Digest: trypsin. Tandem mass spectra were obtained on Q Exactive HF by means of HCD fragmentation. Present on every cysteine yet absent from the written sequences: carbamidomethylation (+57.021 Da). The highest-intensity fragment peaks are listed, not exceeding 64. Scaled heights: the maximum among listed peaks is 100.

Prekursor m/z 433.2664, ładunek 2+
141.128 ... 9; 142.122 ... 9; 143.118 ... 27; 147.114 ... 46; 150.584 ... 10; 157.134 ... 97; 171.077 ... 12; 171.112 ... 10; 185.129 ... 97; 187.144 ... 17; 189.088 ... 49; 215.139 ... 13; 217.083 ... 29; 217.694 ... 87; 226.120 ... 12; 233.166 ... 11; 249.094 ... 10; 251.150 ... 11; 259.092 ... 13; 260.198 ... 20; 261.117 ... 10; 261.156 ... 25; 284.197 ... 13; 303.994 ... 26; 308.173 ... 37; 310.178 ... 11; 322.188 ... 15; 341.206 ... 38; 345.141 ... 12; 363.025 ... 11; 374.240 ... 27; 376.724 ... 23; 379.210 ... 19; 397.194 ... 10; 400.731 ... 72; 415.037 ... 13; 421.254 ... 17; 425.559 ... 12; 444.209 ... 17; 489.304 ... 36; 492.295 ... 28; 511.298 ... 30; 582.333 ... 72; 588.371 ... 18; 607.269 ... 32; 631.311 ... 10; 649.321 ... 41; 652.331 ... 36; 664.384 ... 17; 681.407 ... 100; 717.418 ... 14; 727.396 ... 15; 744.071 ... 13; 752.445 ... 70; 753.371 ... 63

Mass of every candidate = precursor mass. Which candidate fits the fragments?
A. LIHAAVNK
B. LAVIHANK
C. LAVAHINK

(C)
Matching b and y ions: 4 for A, 9 for B and 12 for C.

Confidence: confident
Fragment ions: 143.12 = int. AV-CO; 147.11 = y1; 157.13 = a2; 171.11 = int. AV; 185.13 = b2; 251.15 = int. HI; 261.16 = y2; 284.20 = b3; 308.17 = int. VAH; 322.19 = int. AHI; 341.21 = y6^2; 374.24 = y3; 376.72 = y7^2; 379.21 = int. AVAH; 421.25 = int. VAHI; 492.30 = b5; 511.30 = y4; 582.33 = y5; 664.38 = y6-NH3; 681.41 = y6; 752.45 = y7